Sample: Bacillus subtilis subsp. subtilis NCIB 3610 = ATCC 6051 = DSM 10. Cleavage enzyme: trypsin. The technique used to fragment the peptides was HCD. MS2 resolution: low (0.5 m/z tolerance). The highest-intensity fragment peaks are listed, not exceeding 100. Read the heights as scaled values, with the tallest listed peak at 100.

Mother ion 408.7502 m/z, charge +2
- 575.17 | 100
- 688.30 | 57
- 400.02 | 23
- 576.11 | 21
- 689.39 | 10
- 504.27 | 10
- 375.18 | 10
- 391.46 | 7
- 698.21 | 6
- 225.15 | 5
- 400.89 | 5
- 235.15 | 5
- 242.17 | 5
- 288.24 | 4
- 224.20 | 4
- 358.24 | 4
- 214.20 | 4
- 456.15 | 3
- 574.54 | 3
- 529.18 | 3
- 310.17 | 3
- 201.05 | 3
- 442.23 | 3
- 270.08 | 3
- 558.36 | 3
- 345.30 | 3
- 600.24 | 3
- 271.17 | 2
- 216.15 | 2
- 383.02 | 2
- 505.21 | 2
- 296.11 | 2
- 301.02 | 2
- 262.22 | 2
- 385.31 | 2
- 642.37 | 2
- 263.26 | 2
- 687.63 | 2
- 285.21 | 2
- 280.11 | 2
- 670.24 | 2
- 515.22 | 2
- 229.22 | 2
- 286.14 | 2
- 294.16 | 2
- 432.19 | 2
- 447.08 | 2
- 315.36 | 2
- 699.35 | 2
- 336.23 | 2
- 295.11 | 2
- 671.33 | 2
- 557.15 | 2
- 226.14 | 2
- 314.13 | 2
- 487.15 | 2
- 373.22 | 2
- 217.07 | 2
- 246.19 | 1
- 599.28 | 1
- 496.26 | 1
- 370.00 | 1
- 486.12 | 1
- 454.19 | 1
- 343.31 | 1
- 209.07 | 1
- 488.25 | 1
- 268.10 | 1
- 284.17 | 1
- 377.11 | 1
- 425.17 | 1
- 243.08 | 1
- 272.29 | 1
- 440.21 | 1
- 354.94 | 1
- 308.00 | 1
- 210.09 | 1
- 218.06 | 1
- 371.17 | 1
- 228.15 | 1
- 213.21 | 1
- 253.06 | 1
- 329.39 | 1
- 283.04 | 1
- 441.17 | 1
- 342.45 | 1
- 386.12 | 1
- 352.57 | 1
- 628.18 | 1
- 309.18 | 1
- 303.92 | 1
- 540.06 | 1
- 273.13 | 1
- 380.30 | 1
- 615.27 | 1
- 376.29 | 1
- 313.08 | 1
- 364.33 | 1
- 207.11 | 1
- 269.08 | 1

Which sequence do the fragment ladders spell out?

In neutral form, the 2+ precursor at m/z 408.7502 has a mass of 815.486 Da.

The y series goes from the C-terminus, and its starting value is water plus a proton (19.018):
y? 375.18: +356.16 = an unresolved gap
y? 504.27: +129.09 = E
y? 575.17: +70.90 = A
y? 688.30: +113.13 = L/I
Whole peptide (MH+) minus the last y ion: 128.19 = K/Q

In the b series, reading runs from the N-terminus and begins at a proton (1.007):
b2 242.17: +241.16 = a gap that could be K/Q + L/I
b4 442.23: +200.06 = a gap that could be A + E, or L/I + S, or T + V
b5 529.18: +86.95 = S
b6 642.37: +113.19 = L/I
Delta mass, final b ion to full peptide (MH+ minus water): 156.11 = R

matched_peptide = KIAESIR; calculated_mass = 815.487 Da. These steps cannot tell L from I or K from Q.

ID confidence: almost certain, 99%
Marked peaks: {"a(2)": 214.20, "b(2)-H2O": 224.20, "b(2)-NH3": 225.15, "b(2)": 242.17, "b(3)-NH3": 296.11, "y(3)-NH3": 358.24, "y(3)": 375.18, "y(3) 13C": 376.29, "precursor-H2O 2+": 400.02, "b(4)": 442.23, "y(4)": 504.27, "y(4) 13C": 505.21, "b(5)": 529.18, "y(5)": 575.17, "y(5) 13C": 576.11, "b(6)": 642.37, "y(6)": 688.30, "y(6) 13C": 689.39}